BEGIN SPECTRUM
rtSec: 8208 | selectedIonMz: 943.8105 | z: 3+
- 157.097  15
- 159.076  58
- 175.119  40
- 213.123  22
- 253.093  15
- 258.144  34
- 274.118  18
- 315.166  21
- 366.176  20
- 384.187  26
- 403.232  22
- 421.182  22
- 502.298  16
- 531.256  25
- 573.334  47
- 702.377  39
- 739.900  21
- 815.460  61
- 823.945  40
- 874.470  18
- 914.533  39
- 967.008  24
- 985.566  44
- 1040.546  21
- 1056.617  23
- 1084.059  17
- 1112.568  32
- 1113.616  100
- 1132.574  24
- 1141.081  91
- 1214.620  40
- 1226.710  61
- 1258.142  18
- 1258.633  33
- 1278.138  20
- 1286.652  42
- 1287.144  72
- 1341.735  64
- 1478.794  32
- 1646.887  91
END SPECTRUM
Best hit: TGVGSFGGSFANTPAHDLGAAVLEAVVER (99%)
Modifications: none
Calculated monoisotopic mass: 2828.4093 Da
Mass error: +0.1 ppm
Intensity explained: 96%
Backbone bonds with an ion: 23 of 28
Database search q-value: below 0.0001
Precursor neutral mass: 2828.410 Da
Interpreted peaks:
mz,ion
175.119,y1 +R
403.232,y3 +VE
502.298,y4 +V
573.334,y5 +A
702.377,y6 +E
815.460,y7 +L
914.533,y8 +V
985.566,y9 +A
1113.616,y11 +GA
1226.710,y12 +L
1341.735,y13 +D
1478.794,y14 +H
739.900,y14(2+)
1646.887,y16 +PA
823.945,y16(2+)
874.470,y17(2+) +T
967.008,y19(2+) +AN
1040.546,y20(2+) +F
1084.059,y21(2+) +S
1112.568,y22(2+) +G
1141.081,y23(2+) +G
1214.620,y24(2+) +F
1258.142,y25(2+) +S
1286.652,y26(2+) +G
159.076,b2 +TG
258.144,b3 +V
315.166,b4 +G
1132.574,y23-NH3(2+)
1278.138,y26-NH3(2+)
384.187,b5-H2O
531.256,b6-H2O
157.097,internal-GV
253.093,internal-HD
366.176,internal-HDL
421.182,internal-PAHD
1258.633,y25(2+) 13C
1287.144,y26(2+) 13C

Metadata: Species listed for the study: Alteromonas macleodii and Ruegeria pomeroyi DSS-3. Conditions of this sample: strain: DSS-3; material: cells; medium: acetate. Proteolysis was carried out with trypsin. MS instrument: Orbitrap Fusion.